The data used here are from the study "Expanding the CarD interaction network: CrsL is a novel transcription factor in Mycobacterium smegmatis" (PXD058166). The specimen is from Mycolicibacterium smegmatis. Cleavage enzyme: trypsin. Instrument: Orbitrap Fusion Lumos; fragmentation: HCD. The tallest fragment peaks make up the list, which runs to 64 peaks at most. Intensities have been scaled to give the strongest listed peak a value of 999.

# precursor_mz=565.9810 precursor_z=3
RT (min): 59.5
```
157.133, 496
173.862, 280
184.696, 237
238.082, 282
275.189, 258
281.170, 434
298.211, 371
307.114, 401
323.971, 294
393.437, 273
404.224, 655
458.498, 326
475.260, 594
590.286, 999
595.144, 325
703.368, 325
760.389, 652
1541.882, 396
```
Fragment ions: y4+ (404.224), y5+ +A (475.260), y6+ +D (590.286), y7+ +L (703.368), y8+ +G (760.389), b3+ +ALI (298.211), a2+ (157.133)
Hits:
* ALILDEPLAGLDAASAR, good, 90%
Monoisotopic mass: 1694.9203 Da
Intensity explained: 54%
Backbone bonds with an ion: 6 of 16
Precursor neutral mass: 1694.921 Da
Residues whose order the peaks leave open: A1-I3, L4-A9, A14-R17